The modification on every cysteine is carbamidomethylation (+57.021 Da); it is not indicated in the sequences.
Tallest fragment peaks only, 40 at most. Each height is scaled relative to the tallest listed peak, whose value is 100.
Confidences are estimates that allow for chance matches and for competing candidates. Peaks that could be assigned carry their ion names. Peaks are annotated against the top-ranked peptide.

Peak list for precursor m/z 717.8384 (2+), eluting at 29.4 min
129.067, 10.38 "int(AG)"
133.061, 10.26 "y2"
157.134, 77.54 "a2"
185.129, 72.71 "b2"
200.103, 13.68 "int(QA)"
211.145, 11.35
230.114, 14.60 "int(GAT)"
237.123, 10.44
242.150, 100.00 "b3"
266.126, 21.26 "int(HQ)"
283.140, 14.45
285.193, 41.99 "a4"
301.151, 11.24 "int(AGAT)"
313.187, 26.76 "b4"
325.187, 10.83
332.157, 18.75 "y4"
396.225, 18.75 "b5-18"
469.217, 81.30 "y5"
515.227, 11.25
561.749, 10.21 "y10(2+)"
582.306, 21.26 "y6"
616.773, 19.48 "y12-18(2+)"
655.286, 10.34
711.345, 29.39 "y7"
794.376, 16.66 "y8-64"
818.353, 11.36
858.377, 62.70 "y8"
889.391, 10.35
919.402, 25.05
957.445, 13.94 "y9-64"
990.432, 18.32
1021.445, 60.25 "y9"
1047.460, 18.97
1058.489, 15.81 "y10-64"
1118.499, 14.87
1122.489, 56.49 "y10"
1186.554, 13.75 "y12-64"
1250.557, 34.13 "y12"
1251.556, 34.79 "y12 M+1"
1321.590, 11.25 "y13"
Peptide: LAGATYM(+15.99)EIHQAGG (99%)
Modifications: oxidation on M7; Elemental formula: C61H95N17O21S; Theoretical neutral mass: 1433.6609 Da; Source protein: Probable imidazolonepropionase (AMDHD1, Q96NU7); Residues: 104-117; Observed mass: 1433.662 Da; Order not shown by the fragments: Q11-A12

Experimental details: Organism(s): Homo sapiens. Fragmentation = HCD.